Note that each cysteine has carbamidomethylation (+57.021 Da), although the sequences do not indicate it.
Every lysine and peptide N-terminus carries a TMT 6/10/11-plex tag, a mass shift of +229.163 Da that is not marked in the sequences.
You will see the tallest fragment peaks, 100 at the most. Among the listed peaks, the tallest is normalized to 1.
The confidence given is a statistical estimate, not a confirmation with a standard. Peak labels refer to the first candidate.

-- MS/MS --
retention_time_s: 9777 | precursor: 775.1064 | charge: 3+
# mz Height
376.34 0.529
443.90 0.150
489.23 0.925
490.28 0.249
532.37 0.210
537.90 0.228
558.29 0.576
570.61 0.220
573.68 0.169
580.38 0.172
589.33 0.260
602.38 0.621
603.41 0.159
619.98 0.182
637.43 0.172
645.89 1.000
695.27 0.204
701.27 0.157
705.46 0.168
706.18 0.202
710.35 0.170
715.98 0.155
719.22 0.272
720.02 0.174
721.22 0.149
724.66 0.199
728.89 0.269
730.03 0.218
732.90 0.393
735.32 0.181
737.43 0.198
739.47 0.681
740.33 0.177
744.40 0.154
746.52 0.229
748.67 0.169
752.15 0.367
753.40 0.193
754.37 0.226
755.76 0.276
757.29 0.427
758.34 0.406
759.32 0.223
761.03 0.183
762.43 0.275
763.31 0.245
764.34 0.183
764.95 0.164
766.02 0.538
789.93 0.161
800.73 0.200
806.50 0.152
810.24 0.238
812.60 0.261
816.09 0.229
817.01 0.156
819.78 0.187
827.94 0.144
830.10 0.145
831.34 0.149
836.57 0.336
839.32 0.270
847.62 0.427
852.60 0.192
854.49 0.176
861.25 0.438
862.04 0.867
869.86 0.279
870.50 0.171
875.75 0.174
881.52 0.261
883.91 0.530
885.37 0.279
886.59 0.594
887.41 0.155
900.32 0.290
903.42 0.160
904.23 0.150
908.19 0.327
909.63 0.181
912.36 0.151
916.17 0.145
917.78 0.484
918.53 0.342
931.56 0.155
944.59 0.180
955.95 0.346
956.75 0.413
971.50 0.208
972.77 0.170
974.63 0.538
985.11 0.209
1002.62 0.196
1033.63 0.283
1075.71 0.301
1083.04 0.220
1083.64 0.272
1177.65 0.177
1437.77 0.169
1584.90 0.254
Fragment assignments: 376.34 y_1 | 443.90 y_5++ | 489.23 y_2 | 490.28 y_2 isotope | 532.37 b_7++ | 558.29 b_3 | 573.68 y_7++ | 589.33 b_8++ or y_12+++ | 602.38 y_3 | 603.41 y_3 isotope | 645.89 b_9++ | 739.47 y_4 | 740.33 y_4 isotope | 861.25 b_12++ | 883.91 y_12++ | 886.59 y_5 | 887.41 y_5 isotope | 900.32 b_6 | 917.78 b_13++ | 974.63 b_14++ | 1033.63 y_6 | 1177.65 b_8 | 1437.77 b_10 | 1584.90 b_11
Best candidate: NLTPMNYNIFFHLLK, high, 99%
Chemical formula: C105[13C]8H173N23[15N]2O25S
Bond coverage: 10 of 14
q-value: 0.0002
Protein: Dimethyladenosine transferase 2, mitochondrial (TFB2M, Q9H5Q4)
Position in protein: 311-325
Neutral mass: 2322.297 Da

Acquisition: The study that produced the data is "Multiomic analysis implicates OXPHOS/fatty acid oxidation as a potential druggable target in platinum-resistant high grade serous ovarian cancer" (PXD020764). Derived from Homo sapiens. Digest: trypsin. Fragmentation: CID; instrument: Orbitrap Fusion. Fragment tolerance: 0.5 m/z.